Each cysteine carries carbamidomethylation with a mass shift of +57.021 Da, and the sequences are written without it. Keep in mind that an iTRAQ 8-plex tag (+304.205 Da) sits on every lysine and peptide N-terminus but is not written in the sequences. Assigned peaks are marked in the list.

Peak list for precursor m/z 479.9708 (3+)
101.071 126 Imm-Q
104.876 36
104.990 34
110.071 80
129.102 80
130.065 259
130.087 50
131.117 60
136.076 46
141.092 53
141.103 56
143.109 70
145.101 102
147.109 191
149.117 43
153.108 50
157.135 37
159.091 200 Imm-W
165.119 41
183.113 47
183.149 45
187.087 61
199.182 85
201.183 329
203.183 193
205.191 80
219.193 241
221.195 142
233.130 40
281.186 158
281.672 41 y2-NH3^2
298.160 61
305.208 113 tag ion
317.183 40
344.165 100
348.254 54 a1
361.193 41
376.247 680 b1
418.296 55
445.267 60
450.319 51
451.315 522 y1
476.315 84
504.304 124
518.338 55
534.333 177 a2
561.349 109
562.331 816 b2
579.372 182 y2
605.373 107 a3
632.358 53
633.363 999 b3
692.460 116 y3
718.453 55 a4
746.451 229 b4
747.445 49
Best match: AWALLQK 99%
Modifications: only the fixed ones; Formula: C54[13C]14H112N16[15N]2O15; Calculated mass: 1436.8965 Da; Matched intensity: 55%; Order taken from the database: none

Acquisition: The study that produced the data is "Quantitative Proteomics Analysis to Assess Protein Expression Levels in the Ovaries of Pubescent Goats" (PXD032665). The sample was sourced from Capra hircus. Conditions of this sample: strain: Anhui white goat; material: ovary; itraq mix: prepubertal and pubertal ovaries. Protein cleavage by trypsin. The spectra were recorded on Q Exactive HF.